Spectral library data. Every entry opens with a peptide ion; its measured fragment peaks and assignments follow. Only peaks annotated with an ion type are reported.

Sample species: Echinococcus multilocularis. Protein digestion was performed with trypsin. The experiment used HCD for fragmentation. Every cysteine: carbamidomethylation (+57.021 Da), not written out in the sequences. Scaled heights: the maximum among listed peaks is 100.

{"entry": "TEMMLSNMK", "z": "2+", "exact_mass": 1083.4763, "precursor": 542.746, "ions": [[84.045,9,"imm. E-H2O"],[84.081,19,"imm. K-NH3"],[86.097,28,"imm. L/I"],[102.055,7,"imm. E"],[104.053,28,"imm. M"],[129.103,19,"y1-H2O"],[130.086,7,"y1-NH3"],[147.112,22,"y1"],[201.124,5,"internal-LS"],[202.082,7,"internal-SN"],[203.103,100,"a2"],[213.087,4,"b2-H2O"],[231.098,81,"b2"],[235.093,5,"internal-MM-CO"],[263.088,11,"internal-MM"],[278.154,11,"y2"],[315.166,8,"internal-LSN"],[362.138,10,"b3"],[375.169,6,"y3-NH3"],[392.196,10,"y3"],[462.205,8,"y4-NH3"],[479.228,28,"y4"],[592.315,31,"y5"],[723.354,25,"y6"],[854.394,23,"y7"]]}
How sure: high, 99%

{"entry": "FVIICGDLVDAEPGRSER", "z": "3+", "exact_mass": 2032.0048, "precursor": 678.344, "ions": [[175.119,36,"y1"],[185.165,10,"internal-VI-CO"],[199.181,44,"internal-II-CO"],[201.123,27,"internal-DL-CO"],[213.160,7,"internal-VI"],[219.149,100,"a2"],[227.176,18,"internal-II"],[229.118,8,"internal-DL"],[247.144,95,"b2"],[286.140,8,"internal-GDL"],[333.085,19,"internal-CGD"],[351.188,26,"y6^2+"],[360.229,19,"b3"],[446.168,10,"internal-ICGD"],[451.227,58,"y8^2+"],[508.741,8,"y9^2+"],[527.258,7,"internal-PGRSE"],[558.274,9,"y10^2+"],[614.817,51,"y11^2+"],[672.330,8,"y12^2+"],[684.342,17,"y6-NH3"],[700.842,38,"y13^2+"],[772.351,14,"y14-NH3^2+"],[780.857,85,"y14^2+"],[837.399,72,"y15^2+"],[884.425,8,"y8-NH3"],[893.941,56,"y16^2+"],[901.447,27,"y8"],[999.445,15,"y9-NH3"]]}
How sure: high, 99%

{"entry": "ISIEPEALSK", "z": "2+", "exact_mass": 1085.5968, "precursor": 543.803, "ions": [[84.045,8,"imm. E-H2O"],[84.081,19,"imm. K-NH3"],[86.097,100,"imm. L/I"],[102.055,6,"imm. E"],[129.102,24,"y1-H2O"],[130.086,8,"y1-NH3"],[147.113,14,"y1"],[173.129,24,"a2"],[183.113,5,"b2-H2O"],[201.123,20,"b2"],[215.139,7,"internal-IE-CO"],[227.102,3,"internal-EP"],[234.145,6,"y2"],[243.134,5,"internal-IE"],[296.196,5,"b3-H2O"],[298.139,9,"internal-PEA"],[322.685,3,"y6^2+"],[347.232,3,"y3"],[411.225,4,"internal-PEAL"],[418.266,5,"y4"],[644.362,21,"y6"],[755.396,4,"y7-H2O"],[773.408,5,"y7"],[886.480,3,"y8"],[973.518,5,"y9"]]}
How sure: fairly high, 90%

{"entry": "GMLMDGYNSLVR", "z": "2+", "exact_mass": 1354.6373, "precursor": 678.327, "ions": [[104.053,21,"imm. M"],[136.076,43,"imm. Y"],[158.093,6,"y1-NH3"],[161.074,43,"a2"],[173.128,33,"internal-SL-CO"],[175.119,58,"y1"],[189.069,95,"b2"],[201.125,22,"internal-SL"],[217.137,29,"internal-ML-CO"],[245.131,9,"internal-ML"],[274.188,7,"y2"],[302.152,38,"b3"],[304.095,7,"internal-MDG"],[474.302,8,"y4"],[588.349,23,"y5"],[751.407,12,"y6"],[808.431,76,"y7"],[923.457,100,"y8"],[1036.493,6,"y9-H2O"],[1054.499,61,"y9"],[1167.580,19,"y10"]]}
How sure: high, 99%

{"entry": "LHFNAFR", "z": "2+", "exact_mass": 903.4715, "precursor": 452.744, "ions": [[86.097,56,"imm. L/I"],[87.056,20,"imm. N"],[110.072,100,"imm. H"],[112.087,5,"imm. R-NH3"],[120.081,26,"imm. F"],[158.093,9,"y1-NH3"],[175.119,35,"y1"],[223.156,21,"a2"],[234.124,24,"internal-FN-CO"],[251.150,46,"b2"],[257.139,11,"internal-HF-CO"],[262.120,6,"internal-FN"],[285.134,9,"internal-HF"],[305.160,8,"y2-NH3"],[322.186,7,"y2"],[333.156,6,"internal-FNA"],[396.202,42,"y6^2+"],[490.241,5,"y4-NH3"],[507.270,23,"y4"],[637.307,5,"y5-NH3"],[654.335,66,"y5"]]}
How sure: high, 99%